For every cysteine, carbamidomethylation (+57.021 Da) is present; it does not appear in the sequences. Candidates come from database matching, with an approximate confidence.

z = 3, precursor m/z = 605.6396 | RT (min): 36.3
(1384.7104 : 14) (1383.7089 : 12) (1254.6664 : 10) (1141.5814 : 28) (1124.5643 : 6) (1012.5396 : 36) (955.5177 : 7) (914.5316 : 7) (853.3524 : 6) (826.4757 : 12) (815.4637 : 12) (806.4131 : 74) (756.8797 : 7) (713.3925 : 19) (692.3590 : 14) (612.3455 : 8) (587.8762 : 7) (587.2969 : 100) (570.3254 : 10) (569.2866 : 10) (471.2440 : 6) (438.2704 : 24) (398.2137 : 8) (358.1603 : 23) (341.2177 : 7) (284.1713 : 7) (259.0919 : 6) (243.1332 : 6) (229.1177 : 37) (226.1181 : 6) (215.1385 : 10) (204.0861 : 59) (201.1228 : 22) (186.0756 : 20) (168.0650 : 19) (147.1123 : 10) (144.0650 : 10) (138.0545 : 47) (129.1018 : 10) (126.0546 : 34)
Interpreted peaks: 129.10 y1-H2O; 138.05 HexNAc fragment oxonium; 144.07 HexNAc fragment oxonium; 147.11 y1; 168.07 HexNAc-2H2O oxonium; 186.08 HexNAc-H2O oxonium; 201.12 a2; 204.09 HexNAc oxonium; 215.14 int(IT); 229.12 b2; 243.13 int(EL); 259.09 int(EE); 284.17 y2; 358.16 b3; 398.21 y3; 471.24 b4; 612.35 y5; 692.36 y12++; 713.39 y6; 756.88 y13++; 806.41 Y0++; 826.48 y7; 955.52 y8; 1012.54 y9; 1124.56 y10-NH3; 1141.58 y10; 1254.67 y11; 1383.71 y12; 1384.71 y12 isotope
Interpretation: VEELEGEITTLNHK with O-linked sugar of composition HexNAc1 (+203.079 Da) (unlocalised)
ID confidence: 90%
Measured neutral mass: 1813.897 Da

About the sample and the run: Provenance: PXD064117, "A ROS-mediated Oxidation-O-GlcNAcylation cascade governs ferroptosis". Sample organism: Homo sapiens. The study examines how ferroptosis-induced reactive oxygen species oxidise and activate O-GlcNAc transferase (OGT), which O-GlcNAcylates FOXK2 to drive SLC7A11 transcription and ferroptosis resistance in hepatocellular carcinoma. Immunoprecipitated FOXK2 and gel-purified OGT were digested and analysed by LC-MS/MS to map O-GlcNAcylation and oxidation sites. Conditions of this sample: material: immunoprecipitated FOXK2 protein; extract: FOXK2 immunoprecipitation, S-Trap digest. Enzyme: trypsin. Instrument and fragmentation method: Orbitrap Fusion Lumos, HCD.